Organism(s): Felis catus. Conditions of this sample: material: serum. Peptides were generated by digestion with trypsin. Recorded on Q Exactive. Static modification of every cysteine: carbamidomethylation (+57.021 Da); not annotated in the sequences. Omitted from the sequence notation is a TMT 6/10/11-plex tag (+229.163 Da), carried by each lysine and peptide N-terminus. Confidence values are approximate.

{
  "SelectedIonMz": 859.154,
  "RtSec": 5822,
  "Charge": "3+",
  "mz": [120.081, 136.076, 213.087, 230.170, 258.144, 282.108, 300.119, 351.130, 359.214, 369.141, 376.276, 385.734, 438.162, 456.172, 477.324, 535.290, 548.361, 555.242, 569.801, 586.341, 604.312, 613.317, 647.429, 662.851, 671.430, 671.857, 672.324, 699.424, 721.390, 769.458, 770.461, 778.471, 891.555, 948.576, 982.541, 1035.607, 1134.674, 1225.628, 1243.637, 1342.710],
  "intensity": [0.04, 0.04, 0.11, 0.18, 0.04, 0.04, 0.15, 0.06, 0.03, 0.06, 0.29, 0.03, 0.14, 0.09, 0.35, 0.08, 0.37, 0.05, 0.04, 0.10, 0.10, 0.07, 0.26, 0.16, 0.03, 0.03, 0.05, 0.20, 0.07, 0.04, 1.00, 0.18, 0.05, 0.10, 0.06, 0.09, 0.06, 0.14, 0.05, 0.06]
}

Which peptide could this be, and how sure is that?
EINLAPDSSSVVVSGLMVATK
Confidence: almost certain
Not ruled out: n/a

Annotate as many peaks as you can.
376.276 → y1
477.324 → y2
548.361 → y3
647.429 → y4
778.471 → y5
891.555 → y6
948.576 → y7
1035.607 → y8
1134.674 → y9
359.214 → b1
586.341 → b3
699.424 → b4
770.461 → b5
982.541 → b7
1243.637 → b10
1342.710 → b11
1225.628 → b10-H2O
671.430 → a4
213.087 → internal-PD
258.144 → internal-SGL
282.108 → internal-PDS-H2O
300.119 → internal-PDS
230.170 → cleaved tag

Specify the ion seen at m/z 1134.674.
m/z 1134.674 is y9: the last 9 residues (VSGLMVATK), charge 1+.